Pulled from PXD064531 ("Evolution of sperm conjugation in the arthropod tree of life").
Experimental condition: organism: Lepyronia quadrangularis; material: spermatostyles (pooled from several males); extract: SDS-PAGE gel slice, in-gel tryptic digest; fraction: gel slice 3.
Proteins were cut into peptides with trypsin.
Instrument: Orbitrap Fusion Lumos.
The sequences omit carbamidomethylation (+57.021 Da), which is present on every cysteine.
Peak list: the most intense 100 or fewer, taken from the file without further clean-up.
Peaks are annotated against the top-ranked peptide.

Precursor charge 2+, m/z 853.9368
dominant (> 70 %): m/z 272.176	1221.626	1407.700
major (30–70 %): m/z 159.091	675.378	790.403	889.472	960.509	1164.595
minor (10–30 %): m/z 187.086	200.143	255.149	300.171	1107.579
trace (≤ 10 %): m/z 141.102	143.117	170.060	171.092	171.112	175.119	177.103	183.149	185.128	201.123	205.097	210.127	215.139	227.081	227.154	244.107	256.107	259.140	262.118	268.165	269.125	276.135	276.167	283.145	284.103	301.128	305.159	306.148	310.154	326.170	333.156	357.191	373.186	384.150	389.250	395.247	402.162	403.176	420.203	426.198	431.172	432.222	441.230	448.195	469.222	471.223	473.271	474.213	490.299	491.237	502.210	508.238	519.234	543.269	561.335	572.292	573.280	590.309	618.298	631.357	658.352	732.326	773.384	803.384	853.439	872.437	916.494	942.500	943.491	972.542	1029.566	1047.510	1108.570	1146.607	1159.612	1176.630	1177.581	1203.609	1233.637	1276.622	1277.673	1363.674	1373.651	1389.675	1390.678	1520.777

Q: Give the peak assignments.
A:
y1 175.119
y2 276.167
y3 389.250
y4 490.299
y5 561.335
y6 675.378
y7 790.403
y8 889.472
y9 960.509
y10 1107.579
y11 1164.595
y12 1221.626
y13 1407.700
y14 1520.777
b2 300.171
b4 543.269
y2-NH3 259.140
y4-NH3 473.271
y6-NH3 658.352
y7-NH3 773.384
y9-H2O 942.500
y9-NH3 943.491
y12-H2O 1203.609
a2 272.176
internal AV-CO 143.117
internal AV 171.112
internal GF-CO 177.103
internal GF 205.097
internal TL 215.139
internal WG 244.107
internal GGF 262.118
internal GFA 276.135
internal WGG 301.128
internal GGFA 333.156
internal IWG 357.191
internal DNAT 402.162
internal WGGF 448.195
imm(W) 159.091

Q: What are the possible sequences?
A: WIWGGFAVDNATLTR
Est. probability: 0.99
Not ruled out: none close

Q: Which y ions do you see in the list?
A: y1, y2, y3, y4, y5, y6, y7, y8, y9, y10, y11, y12, y13 and y14.

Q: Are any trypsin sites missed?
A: Zero.